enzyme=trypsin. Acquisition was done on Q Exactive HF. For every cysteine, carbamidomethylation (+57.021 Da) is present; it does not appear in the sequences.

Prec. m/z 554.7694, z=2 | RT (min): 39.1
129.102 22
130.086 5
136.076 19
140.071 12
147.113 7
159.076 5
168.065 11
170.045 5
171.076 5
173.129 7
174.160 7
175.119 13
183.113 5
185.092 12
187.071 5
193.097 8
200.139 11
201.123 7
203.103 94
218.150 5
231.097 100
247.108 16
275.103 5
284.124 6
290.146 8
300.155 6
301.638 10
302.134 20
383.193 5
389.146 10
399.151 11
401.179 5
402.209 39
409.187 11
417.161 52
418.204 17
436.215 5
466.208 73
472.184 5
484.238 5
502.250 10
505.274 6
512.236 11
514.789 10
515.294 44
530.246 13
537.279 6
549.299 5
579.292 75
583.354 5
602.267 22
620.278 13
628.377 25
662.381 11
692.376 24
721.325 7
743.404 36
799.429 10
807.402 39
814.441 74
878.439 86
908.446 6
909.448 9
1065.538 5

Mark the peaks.
int AD-CO 159.08, y1 175.12, int AD 187.07, a2 203.10, b2 231.10, b3-H2O 284.12, y5^2+ 290.15, int ADI 300.16, b3 302.13, b4-H2O 399.15, y4-CH4SO 402.21, y3 409.19, b4 417.16, y4 466.21, a5 502.25, b5-H2O 512.24, y5-CH4SO 515.29, b5 530.25, y5 579.29, y6-CH4SO 628.38, y6 692.38, y7-CH4SO 743.40, y7 807.40, y8-CH4SO 814.44, y8 878.44

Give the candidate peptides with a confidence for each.
  TEADIIGSM(ox)R - near certain

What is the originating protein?
Lysozyme (Nizo2260_0033, A0AB34Y831, Lactiplantibacillus plantarum), residues 863 to 872; the same sequence is also encoded elsewhere (other genes: 1).

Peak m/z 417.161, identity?
At m/z 417.161: b4, corresponding to the first 4 residues (TEAD), charge 1+.

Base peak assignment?
Assignment for m/z 231.097: b2, i.e. the first 2 residues (TE), charge 1+.